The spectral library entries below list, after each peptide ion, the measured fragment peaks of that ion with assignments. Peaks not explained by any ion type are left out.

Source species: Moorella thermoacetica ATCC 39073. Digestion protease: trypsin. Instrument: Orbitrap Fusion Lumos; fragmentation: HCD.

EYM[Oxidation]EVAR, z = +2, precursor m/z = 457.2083
474.267 , 100 y4
246.156 , 71 y2
557.305 , 59 y5-CH4SO
345.225 , 52 y3
422.138 , 49 b3-H2O
621.303 , 41 y5
265.118 , 39 a2
279.156 , 38 y5-CH4SO 2+
175.119 , 30 y1
136.076 , 25 imm(Y)
277.085 , 14 internal-M[Oxidation]E
229.130 , 9 y2-NH3
551.181 , 9 b4-H2O
311.155 , 8 y5 2+
360.688 , 7 y6-CH4SO 2+
275.102 , 6 b2-H2O
392.686 , 6 y6 2+
376.152 , 6 b3-CH4SO
158.093 , 5 y1-NH3
259.075 , 5 internal-M[Oxidation]E-H2O
302.642 , 4 y5-NH3 2+
720.370 , 4 y6-CH4SO
603.292 , 4 y5-H2O
Confidence: 0.99